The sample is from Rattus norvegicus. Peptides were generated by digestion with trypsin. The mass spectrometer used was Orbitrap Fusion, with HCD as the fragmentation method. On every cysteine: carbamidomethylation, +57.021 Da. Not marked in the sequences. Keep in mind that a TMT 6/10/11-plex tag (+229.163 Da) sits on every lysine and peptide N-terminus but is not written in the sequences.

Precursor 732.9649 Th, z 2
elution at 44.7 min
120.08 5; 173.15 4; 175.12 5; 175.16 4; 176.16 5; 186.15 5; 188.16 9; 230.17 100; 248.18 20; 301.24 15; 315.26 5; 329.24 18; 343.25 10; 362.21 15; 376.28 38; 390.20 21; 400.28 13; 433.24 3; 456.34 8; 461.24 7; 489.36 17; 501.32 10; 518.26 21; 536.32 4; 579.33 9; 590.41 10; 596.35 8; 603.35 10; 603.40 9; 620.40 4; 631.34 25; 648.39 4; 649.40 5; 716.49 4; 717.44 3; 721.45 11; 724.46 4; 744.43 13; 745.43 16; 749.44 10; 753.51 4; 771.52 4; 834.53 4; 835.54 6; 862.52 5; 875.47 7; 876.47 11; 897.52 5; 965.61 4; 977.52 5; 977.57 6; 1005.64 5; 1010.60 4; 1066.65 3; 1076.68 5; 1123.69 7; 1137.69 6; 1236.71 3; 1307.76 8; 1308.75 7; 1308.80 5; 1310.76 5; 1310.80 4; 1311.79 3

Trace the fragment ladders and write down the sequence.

With a charge of 2+, the precursor at m/z 732.9649 amounts to 1463.915 Da as a neutral molecule.

y fragments, read from the C-terminus, starting with one water and one proton (19.018):
y1 376.28: +357.26 = K(+229.16)
y2 489.36: +113.08 = L/I
y3 603.40: +114.04 = N
y4 716.49: +113.09 = L/I
Last y ion to whole peptide (MH+): 748.43 = an unassigned stretch

b ions read from the N-terminal end; the starting point is a proton (1.007):
b1 329.24: +328.23 = V with the terminal +229.16
b2 400.28: +71.04 = A
b3 501.32: +101.04 = T
b4 648.39: +147.07 = F
b5 749.44: +101.05 = T
b6 862.52: +113.08 = L/I
Step from the final b ion to the whole peptide (MH+ - H2O): 584.39 = an unassigned stretch

Result: VATFTINIK, 1463.912 Da (calculated). The ladders do not distinguish L from I.

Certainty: 99%
Peak assignments:
* 120.08 = F immonium
* 230.17 = tag ion
* 301.24 = a1+
* 329.24 = b1+
* 362.21 = internal FTI
* 376.28 = y1+
* 400.28 = b2+
* 489.36 = y2+
* 501.32 = b3+
* 603.40 = y3+
* 620.40 = a4+
* 648.39 = b4+
* 716.49 = y4+
* 749.44 = b5+
* 862.52 = b6+
Probably mixed in: CAGLLMTLK (2+), giving b2+ 461.24, b3+ 518.26, y3+ 590.41, b4+ 631.34, y4+ 721.45, b5+ 744.43, y5+ 834.53, b6+ 875.47